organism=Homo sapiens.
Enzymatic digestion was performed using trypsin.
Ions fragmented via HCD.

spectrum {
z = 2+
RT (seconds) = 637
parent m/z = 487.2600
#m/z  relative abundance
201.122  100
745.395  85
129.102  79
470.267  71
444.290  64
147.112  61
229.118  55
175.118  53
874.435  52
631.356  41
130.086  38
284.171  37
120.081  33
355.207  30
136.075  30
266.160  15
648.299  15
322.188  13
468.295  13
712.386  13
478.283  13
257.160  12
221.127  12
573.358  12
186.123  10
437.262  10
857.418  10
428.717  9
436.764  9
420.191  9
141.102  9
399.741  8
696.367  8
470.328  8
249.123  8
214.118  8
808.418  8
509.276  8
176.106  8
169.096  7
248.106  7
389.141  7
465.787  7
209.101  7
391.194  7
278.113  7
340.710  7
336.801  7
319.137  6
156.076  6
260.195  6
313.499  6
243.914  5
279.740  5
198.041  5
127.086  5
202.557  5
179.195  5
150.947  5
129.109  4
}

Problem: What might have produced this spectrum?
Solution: VENYLAHK (90%)

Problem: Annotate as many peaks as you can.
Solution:
- 147.11: y1
- 284.17: y2
- 355.21: y3
- 468.30: y4
- 631.36: y5
- 745.40: y6
- 874.44: y7
- 229.12: b2
- 129.10: y1-H2O
- 130.09: y1-NH3
- 266.16: y2-H2O
- 857.42: y7-NH3
- 428.72: y7-H2O^2
- 201.12: a2
- 209.10: int. AH
- 278.11: int. NY
- 322.19: int. LAH
- 391.19: int. NYL
- 136.08: Imm-Y

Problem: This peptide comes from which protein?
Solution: Zinc finger protein ZFPM2 (ZFPM2, Q8WW38), residues 866 to 873.

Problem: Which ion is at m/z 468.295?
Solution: The peak at m/z 468.295 comes from y4, that is, the last 4 residues (LAHK), charge 1+.

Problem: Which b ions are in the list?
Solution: b2.

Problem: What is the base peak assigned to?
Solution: The m/z 201.122 peak is a2, meaning the first 2 residues (VE), charge 1+, minus CO.